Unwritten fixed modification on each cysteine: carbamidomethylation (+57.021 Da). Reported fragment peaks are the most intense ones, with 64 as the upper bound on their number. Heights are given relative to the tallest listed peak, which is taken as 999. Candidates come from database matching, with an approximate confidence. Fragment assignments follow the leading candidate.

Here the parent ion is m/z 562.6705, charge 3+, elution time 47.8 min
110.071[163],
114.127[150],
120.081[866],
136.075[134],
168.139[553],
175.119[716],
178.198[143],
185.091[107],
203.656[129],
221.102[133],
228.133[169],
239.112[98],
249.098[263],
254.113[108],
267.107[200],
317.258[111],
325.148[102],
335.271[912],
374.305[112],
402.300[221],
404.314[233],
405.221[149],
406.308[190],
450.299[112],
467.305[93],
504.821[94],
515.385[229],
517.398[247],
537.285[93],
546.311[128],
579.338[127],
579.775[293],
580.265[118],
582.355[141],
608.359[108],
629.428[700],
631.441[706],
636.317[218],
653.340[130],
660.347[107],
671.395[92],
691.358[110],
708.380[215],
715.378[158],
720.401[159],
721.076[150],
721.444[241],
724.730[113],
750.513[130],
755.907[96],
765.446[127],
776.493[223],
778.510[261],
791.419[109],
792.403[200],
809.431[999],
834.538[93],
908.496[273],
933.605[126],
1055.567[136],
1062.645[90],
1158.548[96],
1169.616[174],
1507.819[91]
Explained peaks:
y1	175.119
y2	335.271
y2++	168.139
y3	450.299
y4	579.338
y5	708.380
y6	809.431
y6++	405.221
y7	908.496
b7	778.510
y2-H2O	317.258
y5-NH3	691.358
y6-H2O	791.419
y6-NH3	792.403
y11-H2O++	660.347
a7	750.513
GVA internal	228.133
Likeliest peptide: [+32.0564]-K[+32.0564]GVAINMVTEEDK[+32.0564]R [0.90]
PTMs: a deuterated dimethyl label on the N-terminus, a deuterated dimethyl label on K1 and a deuterated dimethyl label on K13 | Chemical formula: C72H116[2H]12N20O23S | Calculated mass: 1684.9935 Da | Precursor mass error: -2.3 ppm | Matched intensity: 37% | Backbone bonds with an ion: 7 of 13 | Source protein: Eukaryotic initiation factor 4A-I (Eif4a1, P60843) | Species: Mus musculus

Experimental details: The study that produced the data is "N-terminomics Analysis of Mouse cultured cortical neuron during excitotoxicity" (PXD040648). Sample origin: Mus musculus. Peptides were generated by digestion with trypsin. Instrument: LTQ Orbitrap; fragmentation: HCD.